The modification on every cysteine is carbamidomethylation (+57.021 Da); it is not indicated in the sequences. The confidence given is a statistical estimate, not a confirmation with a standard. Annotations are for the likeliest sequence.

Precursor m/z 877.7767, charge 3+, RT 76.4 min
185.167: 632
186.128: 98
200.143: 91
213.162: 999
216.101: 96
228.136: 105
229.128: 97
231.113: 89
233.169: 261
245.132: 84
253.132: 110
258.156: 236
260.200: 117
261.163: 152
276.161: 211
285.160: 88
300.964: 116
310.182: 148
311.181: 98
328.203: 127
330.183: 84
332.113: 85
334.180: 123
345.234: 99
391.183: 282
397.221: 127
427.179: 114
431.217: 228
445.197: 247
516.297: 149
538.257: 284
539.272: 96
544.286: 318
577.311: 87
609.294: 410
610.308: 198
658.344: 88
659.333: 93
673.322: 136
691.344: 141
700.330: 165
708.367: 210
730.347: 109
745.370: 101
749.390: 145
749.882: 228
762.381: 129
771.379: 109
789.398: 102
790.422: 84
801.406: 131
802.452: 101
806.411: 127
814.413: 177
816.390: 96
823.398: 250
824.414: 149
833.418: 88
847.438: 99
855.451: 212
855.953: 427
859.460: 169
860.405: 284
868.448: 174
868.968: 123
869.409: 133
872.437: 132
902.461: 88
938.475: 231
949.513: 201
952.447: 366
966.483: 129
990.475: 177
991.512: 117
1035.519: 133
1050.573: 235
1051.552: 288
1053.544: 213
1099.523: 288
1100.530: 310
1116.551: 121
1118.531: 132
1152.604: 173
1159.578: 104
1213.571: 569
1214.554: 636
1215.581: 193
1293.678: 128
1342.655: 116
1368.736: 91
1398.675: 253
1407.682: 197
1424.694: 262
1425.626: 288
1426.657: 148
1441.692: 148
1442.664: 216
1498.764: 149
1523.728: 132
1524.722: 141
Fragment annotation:
- y2, 260.200
- y8, 938.475
- y9, 1051.552
- y10, 1152.604
- y17^2+, 966.483
- y19^2+, 1116.551
- b5, 700.330
- b9, 1099.523
- b11, 1342.655
- b14^2+, 847.438
- y7-H2O, 833.418
- a2, 258.156
- b9 isotope, 1100.530
Candidate: WVNYHLTNAGWHTISNFSQDIK
ID confidence: 90%
Alternatives: none
Theoretical neutral mass: 2630.2666 Da; Precursor error: +15.8 ppm; Cleavages seen: 8 of 21; Observed mass: 2630.308 Da; Residues the ladder does not order: W1-N3, Y4-H5, L6-A9, G10-W11, S15-D20, I21-K22

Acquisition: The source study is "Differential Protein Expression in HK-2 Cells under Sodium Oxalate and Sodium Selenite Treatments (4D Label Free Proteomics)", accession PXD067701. Taxon: Homo sapiens. Conditions of this sample: strain: HK-2; material: cells. The digestion used trypsin. Instrument: Q Exactive (fragmentation by HCD).